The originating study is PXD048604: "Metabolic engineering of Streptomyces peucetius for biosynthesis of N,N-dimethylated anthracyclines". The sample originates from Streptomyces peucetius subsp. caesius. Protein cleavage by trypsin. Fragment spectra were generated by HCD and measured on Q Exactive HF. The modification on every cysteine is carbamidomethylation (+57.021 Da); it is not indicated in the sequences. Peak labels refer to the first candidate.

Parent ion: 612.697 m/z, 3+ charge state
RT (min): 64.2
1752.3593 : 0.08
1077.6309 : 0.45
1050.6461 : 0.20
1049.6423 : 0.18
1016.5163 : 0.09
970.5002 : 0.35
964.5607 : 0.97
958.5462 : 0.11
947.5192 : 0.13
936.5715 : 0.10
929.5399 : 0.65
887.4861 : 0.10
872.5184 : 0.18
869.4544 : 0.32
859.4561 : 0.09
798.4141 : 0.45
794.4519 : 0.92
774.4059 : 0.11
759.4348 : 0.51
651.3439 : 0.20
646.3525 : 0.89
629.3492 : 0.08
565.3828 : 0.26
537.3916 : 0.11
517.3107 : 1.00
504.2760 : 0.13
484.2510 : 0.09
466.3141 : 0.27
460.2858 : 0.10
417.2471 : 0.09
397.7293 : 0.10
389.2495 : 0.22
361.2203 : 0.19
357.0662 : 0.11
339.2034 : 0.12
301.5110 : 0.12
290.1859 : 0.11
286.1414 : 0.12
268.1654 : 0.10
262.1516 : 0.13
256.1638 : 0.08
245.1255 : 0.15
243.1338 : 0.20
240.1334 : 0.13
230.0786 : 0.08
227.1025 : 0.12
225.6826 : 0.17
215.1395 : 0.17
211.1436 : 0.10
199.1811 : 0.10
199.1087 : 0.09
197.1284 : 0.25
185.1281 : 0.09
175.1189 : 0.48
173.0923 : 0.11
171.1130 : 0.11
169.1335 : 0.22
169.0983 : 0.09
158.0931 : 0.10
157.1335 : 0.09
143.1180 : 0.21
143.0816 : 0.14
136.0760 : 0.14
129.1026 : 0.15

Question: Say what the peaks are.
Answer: internal LG-CO at 143.1180; y1-NH3 at 158.0931; internal PV-CO at 169.1335; internal LG at 171.1130; y1 at 175.1189; internal PV at 197.1284; internal LP at 211.1436; internal LE-CO at 215.1395; internal ND at 230.0786; internal LE at 243.1338; y2-NH3 at 245.1255; internal GVV at 256.1638; y2 at 262.1516; internal DLG at 286.1414; y3 at 361.2203; b7++ at 397.7293; y4 at 460.2858; b4 at 466.3141; y5 at 517.3107; b5 at 565.3828; y6 at 646.3525; y7 at 759.4348; b7 at 794.4519; y8 at 872.5184; y9 at 929.5399; b9 at 964.5607; a10 at 1049.6423; a10 iso1 at 1050.6461; b10 at 1077.6309

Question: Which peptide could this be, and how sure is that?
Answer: RLPVVNDLGLLEGVVSR
Confidence: almost certain

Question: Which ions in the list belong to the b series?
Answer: b4, b5, b7, b9 and b10.

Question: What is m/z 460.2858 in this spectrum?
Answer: The peak at m/z 460.2858 comes from y4, that is, the last 4 residues (VVSR), charge 1+.